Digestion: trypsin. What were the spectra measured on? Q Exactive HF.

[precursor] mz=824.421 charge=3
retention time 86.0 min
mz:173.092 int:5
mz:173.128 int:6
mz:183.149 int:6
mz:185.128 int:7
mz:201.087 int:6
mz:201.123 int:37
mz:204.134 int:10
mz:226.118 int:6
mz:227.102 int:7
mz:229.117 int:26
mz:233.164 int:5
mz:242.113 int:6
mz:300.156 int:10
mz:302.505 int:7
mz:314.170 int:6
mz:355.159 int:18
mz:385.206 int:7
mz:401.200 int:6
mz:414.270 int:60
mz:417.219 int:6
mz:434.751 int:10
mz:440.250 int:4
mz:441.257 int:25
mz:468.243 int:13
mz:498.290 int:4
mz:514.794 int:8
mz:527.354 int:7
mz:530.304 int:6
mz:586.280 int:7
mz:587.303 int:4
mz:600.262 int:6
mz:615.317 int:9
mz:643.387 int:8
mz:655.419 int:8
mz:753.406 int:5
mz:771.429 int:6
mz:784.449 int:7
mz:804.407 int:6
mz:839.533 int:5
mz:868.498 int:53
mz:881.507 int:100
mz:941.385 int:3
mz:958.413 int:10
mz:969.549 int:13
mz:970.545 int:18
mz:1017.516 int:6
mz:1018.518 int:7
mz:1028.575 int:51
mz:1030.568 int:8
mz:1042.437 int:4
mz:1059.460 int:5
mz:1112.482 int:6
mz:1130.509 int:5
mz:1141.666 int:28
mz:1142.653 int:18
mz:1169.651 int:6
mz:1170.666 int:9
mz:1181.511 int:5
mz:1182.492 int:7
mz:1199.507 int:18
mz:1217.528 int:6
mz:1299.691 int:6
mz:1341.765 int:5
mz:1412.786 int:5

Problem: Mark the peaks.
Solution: 173.092 [int. AT] | 185.128 [int. IA] | 201.087 [int. AE] | 201.123 [a2] | 204.134 [y2] | 227.102 [int. PE] | 229.117 [b2] | 300.156 [b3] | 355.159 [int. PEQ] | 401.200 [b4] | 414.270 [y4] | 441.257 [y8^2] | 468.243 [int. PEQL] | 514.794 [y9^2] | 527.354 [y5] | 586.280 [b6] | 655.419 [y6] | 784.449 [y7] | 881.507 [y8] | 941.385 [b9-NH3] | 958.413 [b9] | 1028.575 [y9] | 1042.437 [b10-NH3] | 1059.460 [b10] | 1112.482 [b11-H2O] | 1130.509 [b11] | 1141.666 [y10] | 1199.507 [b12-H2O] | 1217.528 [b12] | 1341.765 [y12]

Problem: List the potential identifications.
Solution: DIATNAENETASIIFPEQLPLGK
Posterior probability: 90%

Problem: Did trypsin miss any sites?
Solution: None present.